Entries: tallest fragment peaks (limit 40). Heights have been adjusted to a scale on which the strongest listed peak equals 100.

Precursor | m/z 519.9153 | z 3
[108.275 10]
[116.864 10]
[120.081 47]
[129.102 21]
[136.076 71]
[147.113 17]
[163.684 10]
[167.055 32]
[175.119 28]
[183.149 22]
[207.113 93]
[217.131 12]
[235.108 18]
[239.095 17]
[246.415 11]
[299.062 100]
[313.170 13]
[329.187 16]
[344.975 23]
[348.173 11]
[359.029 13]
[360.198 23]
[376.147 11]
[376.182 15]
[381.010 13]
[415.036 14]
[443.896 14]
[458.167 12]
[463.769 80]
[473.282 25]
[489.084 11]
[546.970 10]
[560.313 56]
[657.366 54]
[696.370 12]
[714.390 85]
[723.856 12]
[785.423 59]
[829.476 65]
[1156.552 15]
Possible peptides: {"SFSSNSYAGPSINAR": "very high, 99%"}
Modifications: none
Elemental formula: C66H100N20O24
Precursor error: +1.4 ppm
Explained intensity: 50%
Bond coverage: 8 of 14
Residues the ladder does not order: S1-F2, S3-Y7, N13-A14
Identified fragments:
- 120.081: immonium F
- 136.076: immonium Y
- 175.119: y1
- 207.113: a2
- 235.108: b2
- 329.187: y6++
- 360.198: y3
- 376.147: internal SSNS
- 473.282: y4
- 560.313: y5
- 657.366: y6
- 714.390: y7
- 785.423: y8

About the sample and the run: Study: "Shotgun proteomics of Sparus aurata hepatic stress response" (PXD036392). Sample source (organism): Sparus aurata. Experimental condition: material: liver; trial: overcrowding; time: 54 days. The peptides result from digestion with trypsin. The data come from Q Exactive.